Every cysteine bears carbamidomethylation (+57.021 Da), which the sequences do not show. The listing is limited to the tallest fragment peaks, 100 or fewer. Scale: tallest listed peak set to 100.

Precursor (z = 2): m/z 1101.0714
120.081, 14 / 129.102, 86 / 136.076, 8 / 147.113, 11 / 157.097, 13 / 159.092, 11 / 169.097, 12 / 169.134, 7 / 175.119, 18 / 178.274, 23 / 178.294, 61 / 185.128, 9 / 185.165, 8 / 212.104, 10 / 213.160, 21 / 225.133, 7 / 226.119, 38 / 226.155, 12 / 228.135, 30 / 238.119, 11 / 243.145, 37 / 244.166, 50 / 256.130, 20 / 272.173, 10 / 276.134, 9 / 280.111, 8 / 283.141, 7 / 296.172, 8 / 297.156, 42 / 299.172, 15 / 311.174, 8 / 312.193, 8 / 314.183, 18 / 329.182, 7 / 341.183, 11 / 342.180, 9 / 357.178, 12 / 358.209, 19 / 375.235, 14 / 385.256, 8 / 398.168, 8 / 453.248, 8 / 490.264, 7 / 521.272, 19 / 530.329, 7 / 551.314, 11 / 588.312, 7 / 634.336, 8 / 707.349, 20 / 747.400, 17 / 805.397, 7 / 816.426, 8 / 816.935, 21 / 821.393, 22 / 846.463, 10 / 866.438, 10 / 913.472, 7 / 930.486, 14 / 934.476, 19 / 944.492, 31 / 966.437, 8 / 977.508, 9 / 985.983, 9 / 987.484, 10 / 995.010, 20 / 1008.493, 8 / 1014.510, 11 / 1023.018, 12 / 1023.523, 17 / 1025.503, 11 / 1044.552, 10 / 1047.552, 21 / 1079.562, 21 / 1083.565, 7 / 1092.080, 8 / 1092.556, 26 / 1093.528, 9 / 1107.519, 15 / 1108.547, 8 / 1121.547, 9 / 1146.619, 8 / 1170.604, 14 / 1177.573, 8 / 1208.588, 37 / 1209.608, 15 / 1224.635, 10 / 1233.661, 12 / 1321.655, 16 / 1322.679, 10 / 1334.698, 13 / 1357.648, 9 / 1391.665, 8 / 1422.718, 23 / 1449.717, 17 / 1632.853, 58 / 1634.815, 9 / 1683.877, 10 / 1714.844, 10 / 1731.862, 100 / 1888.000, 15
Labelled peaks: 147.113: y1 +K; 244.166: y2 +P; 358.209: y3 +N; 521.272: y4 +Y; 707.349: y5 +W; 821.393: y6 +N; 934.476: y7 +L; 1047.552: y8 +L; 1146.619: y9 +V; 1233.661: y10 +S; 1334.698: y11 +T; 1449.717: y12 +D; 1634.815: y14 +NA; 1731.862: y15 +P; 866.438: y15++; 930.486: y16++ +K; 1023.018: y18++ +AN; 157.097: b1 +[+43.0058]-I; 228.135: b2 +A; 342.180: b3 +N; 634.336: b12++; 226.155: y2-H2O; 341.183: y3-NH3; 1714.844: y15-NH3; 1014.510: y18-NH3++; 453.248: b4-NH3; 913.472: b16-H2O++; 129.102: a1; 314.183: a3; 1092.080: prec-H2O++; 1092.556: prec-NH3++; 283.141: int PNA; 398.168: int PNAD; 136.076: imm(Y); 159.092: imm(W); 1023.523: y18++ isotope
Possible peptides:
  [+43.0058]-IANKPNADTSVLLNWYNPK | 0.90
Modifications: carbamylation on the N-terminus; Formula: C99H153N27O30; Mass error: +0.3 ppm; Intensity explained: 42%; Cleavages seen: 17 of 18; Species: Mus musculus; Precursor neutral mass: 2200.128 Da; Stretches of unproven order: N6-A7

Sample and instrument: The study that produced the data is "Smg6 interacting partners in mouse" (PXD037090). The origin of the sample is Mus musculus. Sample conditions: material: chromatoid body from testis; genotype: control (Smg6 floxed, Ngn3-Cre negative); extract: DDX4 immunoprecipitation (chromatoid body isolation). Enzyme: trypsin. Tandem mass spectra were obtained on LTQ Orbitrap Elite by means of HCD fragmentation.